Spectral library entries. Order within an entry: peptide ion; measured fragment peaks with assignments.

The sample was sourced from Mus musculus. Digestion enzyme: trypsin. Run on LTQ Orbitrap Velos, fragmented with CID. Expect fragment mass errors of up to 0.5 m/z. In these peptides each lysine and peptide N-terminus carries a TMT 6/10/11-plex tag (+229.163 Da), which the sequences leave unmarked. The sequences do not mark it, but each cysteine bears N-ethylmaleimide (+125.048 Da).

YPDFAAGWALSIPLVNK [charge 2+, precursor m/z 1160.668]
393.23 <128> b1
490.38 <128> y2 or b2
605.34 <412> b3
799.47 <1000> y5
800.47 <654> y5 isotope
824.35 <132>
894.49 <132> b6
895.39 <114>
951.50 <120> b7
990.99 <385>
999.57 <216> y7
1000.57 <135> y7 isotope
1071.70 <123>
1091.08 <126>
1112.67 <149> y8
1113.65 <126> y8 isotope
1137.53 <201> b8
1138.73 <205>
1148.11 <148>
1183.75 <164> y9
1184.63 <153> y9 isotope
1190.64 <272> b9-H2O
1208.52 <240> b9
1209.47 <140> b9 isotope
1313.54 <130>
1321.43 <165>
1322.58 <297>
1370.11 <207>
1391.71 <214>
1409.62 <161>
1426.76 <135> y11
1427.75 <216>
1498.77 <184>
1503.66 <332> b12-H2O
1504.65 <722>
1505.81 <161>
1522.70 <212>
1715.83 <146> y14
1716.82 <353>
1928.87 <274>
How sure: confident, 99%

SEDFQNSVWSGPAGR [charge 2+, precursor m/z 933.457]
561.27 <861> b3
562.35 <301> b3 isotope
708.36 <100> b4
730.35 <237> y7
731.41 <156>
787.05 <144>
837.09 <260>
846.74 <353>
847.98 <176>
873.49 <112>
888.60 <147>
889.45 <141>
894.35 <98>
895.08 <181>
903.89 <445>
912.12 <377>
916.25 <588> y9
917.47 <210>
924.78 <232>
925.40 <439> prec-NH3 2+
926.60 <112>
950.30 <125> b6
951.45 <99>
1037.38 <136> b7
1136.46 <320> b8
1137.47 <100> b8 isotope
1305.56 <388> y12
1306.57 <1000>
1307.58 <198>
1322.59 <170> b9
1323.71 <220>
1421.66 <279>
1550.70 <108>
1691.66 <102> b14
1708.88 <108>
1709.80 <194>
1710.62 <111>
1711.73 <174>
1712.71 <167>
1779.80 <117>
How sure: confident, 99%